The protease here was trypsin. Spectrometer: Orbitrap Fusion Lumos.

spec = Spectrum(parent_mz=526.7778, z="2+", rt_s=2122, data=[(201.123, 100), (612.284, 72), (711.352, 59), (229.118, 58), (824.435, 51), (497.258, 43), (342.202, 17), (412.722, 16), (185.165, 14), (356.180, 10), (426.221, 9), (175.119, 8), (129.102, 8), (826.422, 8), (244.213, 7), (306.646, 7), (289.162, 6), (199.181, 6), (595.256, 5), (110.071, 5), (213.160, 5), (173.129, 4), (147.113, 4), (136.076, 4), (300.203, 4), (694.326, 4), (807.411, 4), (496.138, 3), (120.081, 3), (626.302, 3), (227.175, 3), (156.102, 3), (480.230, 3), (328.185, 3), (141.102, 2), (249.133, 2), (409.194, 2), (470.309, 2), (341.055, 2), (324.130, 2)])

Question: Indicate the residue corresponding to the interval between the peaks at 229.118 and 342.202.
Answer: Gap of 113.084 observed, consistent with residue mass 113.084 for leucine or isoleucine (L/I).

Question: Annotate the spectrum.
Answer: 175.119: y1 | 289.162: y2 | 426.221: y3 | 497.258: y4 | 249.133: y4 2+ | 612.284: y5 | 306.646: y5 2+ | 711.352: y6 | 356.180: y6 2+ | 824.435: y7 | 412.722: y7 2+ | 229.118: b2 | 342.202: b3 | 409.194: y3-NH3 | 480.230: y4-NH3 | 595.256: y5-NH3 | 694.326: y6-NH3 | 807.411: y7-NH3 | 201.123: a2 | 185.165: internal LV-CO | 199.181: internal IL-CO | 213.160: internal LV | 227.175: internal IL | 324.130: internal DAH | 328.185: internal LVD | 110.071: immonium H

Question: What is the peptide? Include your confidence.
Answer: DILVDAHNR (firm)